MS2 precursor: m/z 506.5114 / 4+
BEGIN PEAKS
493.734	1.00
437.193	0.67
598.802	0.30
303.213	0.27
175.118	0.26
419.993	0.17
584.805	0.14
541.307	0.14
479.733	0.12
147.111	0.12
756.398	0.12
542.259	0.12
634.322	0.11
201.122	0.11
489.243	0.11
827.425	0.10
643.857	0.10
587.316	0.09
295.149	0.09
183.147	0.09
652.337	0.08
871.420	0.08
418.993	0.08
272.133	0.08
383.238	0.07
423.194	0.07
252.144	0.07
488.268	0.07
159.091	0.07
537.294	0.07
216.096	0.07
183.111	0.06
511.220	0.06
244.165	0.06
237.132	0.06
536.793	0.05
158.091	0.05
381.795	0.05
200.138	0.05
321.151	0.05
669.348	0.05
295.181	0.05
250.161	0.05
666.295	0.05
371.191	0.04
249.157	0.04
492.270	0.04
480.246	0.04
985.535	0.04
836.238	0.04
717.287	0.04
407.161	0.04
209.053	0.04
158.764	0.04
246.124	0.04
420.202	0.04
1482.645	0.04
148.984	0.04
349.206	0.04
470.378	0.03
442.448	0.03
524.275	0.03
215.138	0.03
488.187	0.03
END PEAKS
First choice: RRDDNSELPLASQSAHVK - 99%
PTMs: none
Bonds covered: 9 of 17
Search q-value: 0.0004
Source protein: Dyp-type peroxidase (NITMOv2_0083, A0A0K2G6G9)
Taxon: Nitrospira moscoviensis
Precursor neutral mass: 2022.016 Da
Peak labels: 147.111 (y1); 216.096 (internal SQ); 237.132 (internal HV); 272.133 (b4 2+); 383.238 (y3); 437.193 (b7 2+); 493.734 (b8 2+); 524.275 (y5-NH3); 541.307 (y5); 542.259 (b9 2+); 598.802 (b10 2+); 634.322 (b11 2+); 652.337 (y6-NH3); 756.398 (y7); 827.425 (y8)

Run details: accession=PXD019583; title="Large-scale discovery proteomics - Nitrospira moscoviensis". The sample under study is from Nitrospira moscoviensis. Sample conditions: run type: fraction series; strain: M-1; genome: NZ_CP011801.1; material: cells; medium: NOB mineral salts medium with nitrite; setting: membrane bioreactor, steady state; extract: soluble protein fraction, high pH reversed-phase fractionated; fraction: high pH fraction 3. The protease used was trypsin. MS/MS acquired on Q Exactive.